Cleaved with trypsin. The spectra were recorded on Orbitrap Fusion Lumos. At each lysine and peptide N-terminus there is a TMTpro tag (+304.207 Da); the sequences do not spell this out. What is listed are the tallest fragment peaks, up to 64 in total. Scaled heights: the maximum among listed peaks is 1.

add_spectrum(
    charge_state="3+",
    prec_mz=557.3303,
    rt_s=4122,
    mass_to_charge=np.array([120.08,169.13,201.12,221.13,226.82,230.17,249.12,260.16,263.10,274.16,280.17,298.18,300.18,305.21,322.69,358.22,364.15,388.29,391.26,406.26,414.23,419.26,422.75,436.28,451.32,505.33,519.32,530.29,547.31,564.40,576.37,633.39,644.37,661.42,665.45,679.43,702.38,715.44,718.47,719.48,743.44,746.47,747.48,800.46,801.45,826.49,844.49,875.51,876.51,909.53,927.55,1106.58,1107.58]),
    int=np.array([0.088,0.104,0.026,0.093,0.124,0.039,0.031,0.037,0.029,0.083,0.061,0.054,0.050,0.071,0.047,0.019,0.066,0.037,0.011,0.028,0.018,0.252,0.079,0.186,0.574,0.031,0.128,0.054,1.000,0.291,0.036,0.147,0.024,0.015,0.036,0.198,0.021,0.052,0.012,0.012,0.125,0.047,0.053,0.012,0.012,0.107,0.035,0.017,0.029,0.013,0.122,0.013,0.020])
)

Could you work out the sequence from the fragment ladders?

The precursor is at m/z 557.3303, its charge is 3+, and its neutral mass is 1668.969 Da.

y fragments, read from the C-terminus, starting with one water and one proton (19.018):
y1 451.32: +432.30 = K(+304.21)
y2 564.40: +113.08 = L/I
y3 679.43: +115.03 = D
y5 927.55: +248.12 = tentatively F + T, order unknown
What remains between the final y ion and the whole peptide (MH+)? 742.43 = a gap of unknown composition

b ladder (N-terminus first), start = proton (1.007):
b1 419.26: +418.25 = N with the terminal +304.21
b2 547.31: +128.05 = Q
b3 644.37: +97.06 = P
b4 743.44: +99.07 = V
b5 844.49: +101.05 = T
b7 1106.58: +262.09 = tentatively D + F, or M + M, order unknown
Mass difference, last b ion to MH+ minus H2O: 545.39 = tentatively K(+304.21) + L/I, order unknown

Given the precursor mass, the b ion at 844.49 and the y ion at 679.43 break bonds that are 147.06 apart: F

It matches NQPVTFDLK, which is 1668.970 Da by calculation. The mass differences alone cannot distinguish L from I.

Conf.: 99%
Fragment matches: 120.08 (imm F); 201.12 (VT internal); 221.13 (TF-CO internal); 249.12 (TF internal); 263.10 (FD internal); 280.17 (PVT-H2O internal); 298.18 (PVT internal); 305.21 (tag ion); 364.15 (TFD internal); 391.26 (a1); 419.26 (b1); 451.32 (y1); 519.32 (a2); 530.29 (b2-NH3); 547.31 (b2); 564.40 (y2); 644.37 (b3); 661.42 (y3-H2O); 679.43 (y3); 715.44 (a4); 743.44 (b4); 844.49 (b5); 909.53 (y5-H2O); 927.55 (y5); 1106.58 (b7)
Probably mixed in: TVAGLEQTLK/3 at m/z 556.68, with 505.33 (b2); 576.37 (b3); 633.39 (b4); 665.45 (y3); 746.47 (b5); 875.51 (b6)